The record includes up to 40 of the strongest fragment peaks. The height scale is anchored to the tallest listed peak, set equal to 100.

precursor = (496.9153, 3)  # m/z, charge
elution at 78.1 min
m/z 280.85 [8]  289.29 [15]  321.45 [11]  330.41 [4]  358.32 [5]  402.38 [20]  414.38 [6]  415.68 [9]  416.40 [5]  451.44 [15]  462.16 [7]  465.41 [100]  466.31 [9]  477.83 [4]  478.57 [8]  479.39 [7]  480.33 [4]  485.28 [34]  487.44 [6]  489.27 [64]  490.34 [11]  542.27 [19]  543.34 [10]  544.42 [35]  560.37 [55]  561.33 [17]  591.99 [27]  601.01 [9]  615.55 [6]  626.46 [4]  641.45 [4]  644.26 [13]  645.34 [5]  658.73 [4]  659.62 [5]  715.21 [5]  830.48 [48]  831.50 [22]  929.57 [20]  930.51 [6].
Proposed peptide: unknown
Neutral mass: 1487.724 Da

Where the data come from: The sample was obtained from Homo sapiens. Proteins were proteolysed with trypsin. Fragmentation was carried out by CID. Fragment m/z values are accurate only to about 0.5.